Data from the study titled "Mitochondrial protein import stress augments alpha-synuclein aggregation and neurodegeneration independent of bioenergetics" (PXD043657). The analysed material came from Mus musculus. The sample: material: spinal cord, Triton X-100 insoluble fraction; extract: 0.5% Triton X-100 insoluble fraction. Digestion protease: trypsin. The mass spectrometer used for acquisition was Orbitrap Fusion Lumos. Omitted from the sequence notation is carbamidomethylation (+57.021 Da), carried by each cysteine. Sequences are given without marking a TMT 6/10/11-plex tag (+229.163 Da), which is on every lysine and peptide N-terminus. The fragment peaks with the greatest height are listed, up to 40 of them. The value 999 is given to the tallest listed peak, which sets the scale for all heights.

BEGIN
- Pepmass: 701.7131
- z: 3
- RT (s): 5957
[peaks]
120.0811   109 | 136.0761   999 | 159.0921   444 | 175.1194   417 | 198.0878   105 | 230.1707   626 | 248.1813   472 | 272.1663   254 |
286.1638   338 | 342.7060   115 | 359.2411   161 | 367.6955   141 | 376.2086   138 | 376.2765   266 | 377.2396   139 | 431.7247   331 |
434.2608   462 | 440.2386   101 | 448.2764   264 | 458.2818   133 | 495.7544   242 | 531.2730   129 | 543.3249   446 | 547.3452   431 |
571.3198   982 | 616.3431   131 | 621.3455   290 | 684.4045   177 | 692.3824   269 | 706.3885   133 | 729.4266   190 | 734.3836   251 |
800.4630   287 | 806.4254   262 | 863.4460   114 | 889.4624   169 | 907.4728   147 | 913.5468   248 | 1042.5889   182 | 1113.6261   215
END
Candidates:
- FGHYQQAELALQEAIR: almost certain
Modified residues: only the fixed ones; Formula: C92[13C]4H148N25[15N]O27; Calculated monoisotopic mass: 2102.1112 Da; Share of listed intensity explained: 68%; Bond coverage: 13 of 15; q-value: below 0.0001; Protein: Anaphase-promoting complex subunit 5 (Anapc5, Q8BTZ4); Protein positions: 299-314; Protein's organism: Mus musculus; Neutral mass: 2102.117 Da; Residues whose order the peaks leave open: Q12-E13, A14-I15
Assignments: 175.1194 = y1 | 359.2411 = y3 | 616.3431 = y5 | 729.4266 = y6 | 800.4630 = y7 | 913.5468 = y8 | 1042.5889 = y9 | 1113.6261 = y10 | 621.3455 = y11 2+ | 377.2396 = b1 | 434.2608 = b2 | 571.3198 = b3 | 286.1638 = b3 2+ | 734.3836 = b4 | 367.6955 = b4 2+ | 431.7247 = b5 2+ | 495.7544 = b6 2+ | 531.2730 = b7 2+ | 448.2764 = y8-H2O 2+ | 543.3249 = a3 | 706.3885 = a4 | 120.0811 = F immonium | 136.0761 = Y immonium | 230.1707 = whole tag